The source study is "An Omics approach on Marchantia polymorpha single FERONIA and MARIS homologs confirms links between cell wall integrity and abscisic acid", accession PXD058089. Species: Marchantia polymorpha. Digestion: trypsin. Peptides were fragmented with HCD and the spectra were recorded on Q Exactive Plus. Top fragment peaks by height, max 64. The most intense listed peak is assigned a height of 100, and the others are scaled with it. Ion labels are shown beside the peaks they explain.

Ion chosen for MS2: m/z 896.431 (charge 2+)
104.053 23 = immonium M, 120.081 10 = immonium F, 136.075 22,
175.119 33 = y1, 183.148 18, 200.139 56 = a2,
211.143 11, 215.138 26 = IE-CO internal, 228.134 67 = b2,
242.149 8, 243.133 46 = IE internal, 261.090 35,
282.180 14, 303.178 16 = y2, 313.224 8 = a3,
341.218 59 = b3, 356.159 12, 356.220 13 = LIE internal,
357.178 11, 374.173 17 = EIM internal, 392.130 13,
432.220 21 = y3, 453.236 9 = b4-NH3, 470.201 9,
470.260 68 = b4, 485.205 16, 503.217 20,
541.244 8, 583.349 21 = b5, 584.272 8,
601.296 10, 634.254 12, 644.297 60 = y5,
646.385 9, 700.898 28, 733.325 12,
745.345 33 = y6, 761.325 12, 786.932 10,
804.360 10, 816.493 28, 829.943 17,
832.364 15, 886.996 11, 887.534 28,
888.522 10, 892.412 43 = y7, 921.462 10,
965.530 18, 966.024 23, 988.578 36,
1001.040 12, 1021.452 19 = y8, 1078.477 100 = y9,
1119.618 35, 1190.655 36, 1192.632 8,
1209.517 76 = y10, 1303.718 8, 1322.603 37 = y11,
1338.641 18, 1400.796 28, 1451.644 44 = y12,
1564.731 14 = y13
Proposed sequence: NLIEIMGEFTPDEQR
Confidence: high
Mods: none | Elemental formula: C77H122N20O27S | Residues whose order the peaks leave open: N1-L2, P11-D12